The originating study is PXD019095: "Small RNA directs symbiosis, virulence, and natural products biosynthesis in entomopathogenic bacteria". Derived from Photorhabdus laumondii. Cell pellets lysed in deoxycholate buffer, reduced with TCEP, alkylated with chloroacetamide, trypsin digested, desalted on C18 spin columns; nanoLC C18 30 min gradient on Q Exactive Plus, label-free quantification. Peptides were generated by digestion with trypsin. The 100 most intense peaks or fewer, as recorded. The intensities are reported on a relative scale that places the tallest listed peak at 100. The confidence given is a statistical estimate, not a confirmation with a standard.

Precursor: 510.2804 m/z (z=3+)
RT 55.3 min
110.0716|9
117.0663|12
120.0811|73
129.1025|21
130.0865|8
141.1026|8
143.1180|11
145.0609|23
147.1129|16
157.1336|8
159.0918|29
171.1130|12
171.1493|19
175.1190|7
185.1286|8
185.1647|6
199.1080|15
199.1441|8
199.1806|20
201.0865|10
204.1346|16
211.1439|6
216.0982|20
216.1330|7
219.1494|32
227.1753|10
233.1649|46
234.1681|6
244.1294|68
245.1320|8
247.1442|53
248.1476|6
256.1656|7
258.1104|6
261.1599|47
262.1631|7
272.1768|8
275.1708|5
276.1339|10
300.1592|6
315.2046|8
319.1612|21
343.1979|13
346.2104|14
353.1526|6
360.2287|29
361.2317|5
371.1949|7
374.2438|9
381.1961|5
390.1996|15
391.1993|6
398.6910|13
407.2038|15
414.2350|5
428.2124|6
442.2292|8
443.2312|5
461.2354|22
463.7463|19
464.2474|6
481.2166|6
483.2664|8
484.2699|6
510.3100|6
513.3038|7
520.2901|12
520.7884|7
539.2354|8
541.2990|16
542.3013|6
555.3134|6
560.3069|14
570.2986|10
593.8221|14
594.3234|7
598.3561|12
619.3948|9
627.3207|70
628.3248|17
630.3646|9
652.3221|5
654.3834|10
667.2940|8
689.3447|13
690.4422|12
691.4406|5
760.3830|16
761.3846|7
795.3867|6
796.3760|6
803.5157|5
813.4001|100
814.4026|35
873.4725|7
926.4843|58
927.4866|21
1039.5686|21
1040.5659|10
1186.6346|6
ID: SGVVFLLWGSHAQK (prob. 0.99)
Chemical formula: C72H109N19O18; Theoretical neutral mass: 1527.8198 Da; Precursor error: -0.3 ppm; Backbone bonds with an ion: 12 of 13; From protein: Uracil-DNA glycosylase (ung, Q7N1U8); Precursor neutral mass: 1527.819 Da
Ion assignments: {"110.07": "immonium H", "117.07": "a2", "120.08": "immonium F", "129.10": "y1-H2O", "130.09": "y1-NH3", "145.06": "b2", "147.11": "y1", "159.09": "immonium W", "171.15": "int. VV-CO", "199.14": "int. VV", "199.18": "int. LL-CO", "216.13": "a3", "219.15": "int. VF-CO", "227.18": "int. LL", "233.16": "int. FL-CO", "234.17": "int. FL-CO isotope", "244.13": "b3", "245.13": "b3 isotope", "247.14": "int. VF", "248.15": "int. VF isotope", "256.17": "int. GVV", "261.16": "int. FL", "262.16": "int. FL isotope", "275.17": "y2", "315.20": "a4", "343.20": "b4", "346.21": "y3", "353.15": "int. GSHA", "360.23": "int. VFL", "361.23": "int. VFL isotope", "374.24": "int. FLL", "398.69": "y7-NH3 2+", "407.20": "y7 2+", "463.75": "y8 2+", "464.25": "y8 2+ isotope", "483.27": "y4", "520.29": "y9 2+", "520.79": "y9 2+ isotope", "570.30": "y5", "593.82": "y10 2+", "594.32": "y10 2+ isotope", "627.32": "y6", "628.32": "y6 isotope", "795.39": "y7-H2O", "796.38": "y7-NH3", "813.40": "y7", "814.40": "y7 isotope", "926.48": "y8", "927.49": "y8 isotope", "1039.57": "y9", "1040.57": "y9 isotope", "1186.63": "y10"}